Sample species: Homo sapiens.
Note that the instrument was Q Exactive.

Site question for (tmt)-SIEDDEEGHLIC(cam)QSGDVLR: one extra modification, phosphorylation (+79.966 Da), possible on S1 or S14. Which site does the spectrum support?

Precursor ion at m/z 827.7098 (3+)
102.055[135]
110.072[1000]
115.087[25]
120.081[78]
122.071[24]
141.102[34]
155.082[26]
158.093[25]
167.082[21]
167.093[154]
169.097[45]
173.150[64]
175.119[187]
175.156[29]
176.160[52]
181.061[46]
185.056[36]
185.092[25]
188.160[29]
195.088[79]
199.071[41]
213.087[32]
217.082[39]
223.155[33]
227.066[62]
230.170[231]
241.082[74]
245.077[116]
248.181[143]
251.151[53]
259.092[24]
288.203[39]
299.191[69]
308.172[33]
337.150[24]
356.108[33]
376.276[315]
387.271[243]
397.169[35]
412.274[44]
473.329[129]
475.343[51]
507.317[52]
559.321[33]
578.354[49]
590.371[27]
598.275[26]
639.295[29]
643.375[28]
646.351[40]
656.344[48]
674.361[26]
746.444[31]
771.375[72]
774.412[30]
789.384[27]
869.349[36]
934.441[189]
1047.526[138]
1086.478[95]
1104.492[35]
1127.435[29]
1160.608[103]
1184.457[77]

(tmt)-S(ph)IEDDEEGHLIC(cam)QSGDVLR, with S1 as the site. What is seen for y8 at 934.441, y9 at 1047.526 and y10 at 1160.608 fits S1 and does not fit S14.

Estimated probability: 99%
Fragment assignments:
y1: 175.119
y2: 288.203
y3: 387.271
y5: 559.321
y6: 646.351
y7: 774.412
y8: 934.441
y9: 1047.526
y10: 1160.608
b1: 397.169
b3: 639.295
b5: 869.349
b7: 1127.435
b8: 1184.457
y1-NH3: 158.093
b2-H3PO4: 412.274
b4-H3PO4: 656.344
b5-H3PO4: 771.375
b8-H3PO4: 1086.478
internal GH-CO: 167.093
internal GH: 195.088
internal ED-CO: 217.082
internal HL-CO: 223.155
internal ED-H2O: 227.066
internal EE-H2O: 241.082
internal ED: 245.077
internal HL: 251.151
internal EE: 259.092
internal GHL: 308.172
Imm-E: 102.055
Imm-H: 110.072
tag ion: 230.170